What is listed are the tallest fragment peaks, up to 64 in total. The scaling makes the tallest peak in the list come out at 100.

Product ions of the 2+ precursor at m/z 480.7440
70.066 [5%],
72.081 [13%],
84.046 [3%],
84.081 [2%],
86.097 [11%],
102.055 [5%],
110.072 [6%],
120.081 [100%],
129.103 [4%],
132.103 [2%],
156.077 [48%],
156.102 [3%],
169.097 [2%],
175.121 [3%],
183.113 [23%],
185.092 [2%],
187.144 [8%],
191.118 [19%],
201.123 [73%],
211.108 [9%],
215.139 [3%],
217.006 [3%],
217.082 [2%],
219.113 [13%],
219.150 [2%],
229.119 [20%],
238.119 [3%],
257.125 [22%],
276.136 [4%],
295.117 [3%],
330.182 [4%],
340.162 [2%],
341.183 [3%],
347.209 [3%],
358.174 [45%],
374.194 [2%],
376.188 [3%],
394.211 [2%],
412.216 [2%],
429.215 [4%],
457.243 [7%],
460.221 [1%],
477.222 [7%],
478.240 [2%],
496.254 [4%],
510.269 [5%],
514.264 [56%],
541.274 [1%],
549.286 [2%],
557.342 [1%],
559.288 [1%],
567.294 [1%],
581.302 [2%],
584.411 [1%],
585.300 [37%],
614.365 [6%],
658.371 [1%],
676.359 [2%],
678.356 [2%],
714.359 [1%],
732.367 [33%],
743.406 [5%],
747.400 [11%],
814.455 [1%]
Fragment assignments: y1 +H 156.077, y2 +T 257.125, y3 +T 358.174, y4 +V 457.243, y5 +G 514.264, y6 +A 585.300, y7 +F 732.367, b2 +EV 229.119, b3 +F 376.188, y3-H2O 340.162, y5-H2O 496.254, y6-H2O 567.294, y7-H2O 714.359, b2-H2O 211.108, b4-H2O 429.215, a1 102.055, a2 201.123, internal FA-CO 191.118, internal FA 219.113, internal FAG 276.136, imm. V 72.081, imm. E-H2O 84.046, imm. H 110.072, imm. F 120.081
Leading candidate: EVFAGVTTH
Posterior probability: 0.99
Modified residues: none; Mass error: +2.3 ppm; Explained intensity: 78%; Cleavages seen: 7 of 8; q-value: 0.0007; Protein match: DNA-directed RNA polymerase I subunit RPA2 (POLR1B, Q9H9Y6); Residues the ladder does not order: E1-V2

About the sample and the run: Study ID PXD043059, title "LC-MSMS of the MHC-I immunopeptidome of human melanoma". This sample is of Homo sapiens origin. Sample conditions: extract: MHC class I immunoprecipitated peptides. Prep note: protease digestion skipped. Mass spectrometer used: orbitrap.